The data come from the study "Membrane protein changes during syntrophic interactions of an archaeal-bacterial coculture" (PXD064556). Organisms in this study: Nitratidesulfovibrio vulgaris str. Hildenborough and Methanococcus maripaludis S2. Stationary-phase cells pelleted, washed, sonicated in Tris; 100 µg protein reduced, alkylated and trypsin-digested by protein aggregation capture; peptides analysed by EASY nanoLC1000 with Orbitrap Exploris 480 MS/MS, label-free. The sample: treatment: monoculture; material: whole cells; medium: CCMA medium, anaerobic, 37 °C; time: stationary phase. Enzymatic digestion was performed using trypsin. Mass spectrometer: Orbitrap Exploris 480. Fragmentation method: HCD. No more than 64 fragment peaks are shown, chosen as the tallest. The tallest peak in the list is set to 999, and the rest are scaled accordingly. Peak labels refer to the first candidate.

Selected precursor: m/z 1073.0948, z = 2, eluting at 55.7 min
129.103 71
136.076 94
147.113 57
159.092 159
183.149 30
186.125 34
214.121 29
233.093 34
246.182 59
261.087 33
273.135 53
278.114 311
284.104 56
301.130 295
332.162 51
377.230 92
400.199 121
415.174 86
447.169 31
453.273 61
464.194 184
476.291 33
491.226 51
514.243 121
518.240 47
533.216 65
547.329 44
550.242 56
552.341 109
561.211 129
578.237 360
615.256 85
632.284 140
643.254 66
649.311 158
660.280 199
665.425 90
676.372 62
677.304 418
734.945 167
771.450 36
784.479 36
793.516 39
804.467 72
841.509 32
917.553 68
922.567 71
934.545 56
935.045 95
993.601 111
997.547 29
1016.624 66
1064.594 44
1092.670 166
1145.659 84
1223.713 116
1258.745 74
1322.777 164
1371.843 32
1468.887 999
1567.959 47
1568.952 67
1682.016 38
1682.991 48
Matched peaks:
* 147.11 = y1
* 246.18 = y2
* 476.29 = y4
* 547.33 = y5
* 676.37 = y6
* 804.47 = y7
* 917.55 = y8
* 1016.62 = y9
* 1145.66 = y10
* 1258.75 = y11
* 1371.84 = y12
* 1468.89 = y13
* 734.95 = y13^2+
* 1567.96 = y14
* 784.48 = y14^2+
* 1682.02 = y15
* 841.51 = y15^2+
* 934.55 = y16^2+
* 278.11 = b2
* 464.19 = b3
* 578.24 = b4
* 677.30 = b5
* 129.10 = y1-H2O
* 261.09 = b2-NH3
* 447.17 = b3-NH3
* 561.21 = b4-NH3
* 660.28 = b5-NH3
* 550.24 = a4
* 649.31 = a5
* 1064.59 = p-NH3^2+
* 186.13 = internal NV-CO
* 214.12 = internal NV
* 273.14 = internal NW-CO
* 301.13 = internal NW
* 400.20 = internal WNV
* 415.17 = internal NWN
* 453.27 = internal PILE
* 514.24 = internal NWNV
* 552.34 = internal PILEV
* 665.43 = internal PILEVL
* 136.08 = imm. Y
* 159.09 = imm. W
* 935.05 = y16^2+ isotope
* 1568.95 = y14 isotope
Shortlist:
1) YNWNVPILEVLKEAVMVK (0.99)
Elemental formula: C101H161N23O26S
Theoretical neutral mass: 2144.1704 Da
Backbone bonds with an ion: 15 of 17
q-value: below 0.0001
Protein: Conserved archaeal protein (MMP0083, Q6M135)
Protein's organism: Methanococcus maripaludis
Stretches of unproven order: Y1-N2, V15-M16